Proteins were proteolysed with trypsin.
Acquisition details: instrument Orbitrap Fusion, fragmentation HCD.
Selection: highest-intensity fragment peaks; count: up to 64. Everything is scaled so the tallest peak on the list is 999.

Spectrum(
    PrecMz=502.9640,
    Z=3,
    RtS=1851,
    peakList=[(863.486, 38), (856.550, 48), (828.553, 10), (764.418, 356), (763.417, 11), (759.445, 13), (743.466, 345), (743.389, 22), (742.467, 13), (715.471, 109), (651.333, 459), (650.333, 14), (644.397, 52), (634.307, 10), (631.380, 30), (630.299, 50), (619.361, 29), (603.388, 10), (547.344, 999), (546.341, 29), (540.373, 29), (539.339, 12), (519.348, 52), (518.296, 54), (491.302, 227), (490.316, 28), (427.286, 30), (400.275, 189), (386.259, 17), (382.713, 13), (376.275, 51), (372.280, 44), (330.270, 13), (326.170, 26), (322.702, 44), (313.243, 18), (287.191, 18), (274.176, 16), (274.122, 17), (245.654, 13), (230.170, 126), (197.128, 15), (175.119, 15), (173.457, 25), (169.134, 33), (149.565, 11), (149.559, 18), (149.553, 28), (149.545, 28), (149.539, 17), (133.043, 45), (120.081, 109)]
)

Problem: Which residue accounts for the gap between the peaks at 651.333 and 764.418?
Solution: Subtraction gives 113.085, which matches the residue mass of leucine or isoleucine (L/I) (113.084).

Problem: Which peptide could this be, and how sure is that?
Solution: [TMT6plex]-GIFPVLC[Carbamidomethyl]K[TMT6plex]D
Match probability: 0.99
Competing matches: nothing close

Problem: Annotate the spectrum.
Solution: 547.344 b3 | 651.333 y3 | 764.418 y4 | 743.466 b5 | 491.302 y2 | 400.275 b2 | 230.170 intact tag | 715.471 a5 | 120.081 imm(F) | 518.296 internal-C[Carbamidomethyl]K[TMT6plex] | 644.397 b4 | 519.348 a3 | 856.550 b6 | 133.043 imm(C(cam)) | 372.280 a2 | 863.486 y5 | 169.134 internal-PV-CO | 631.380 internal-LC[Carbamidomethyl]K[TMT6plex] | 326.170 y3++ | 287.191 b1 | 274.122 internal-LC[Carbamidomethyl] | 197.128 internal-PV | 382.713 y4++ | 634.307 y3-NH3 | 828.553 a6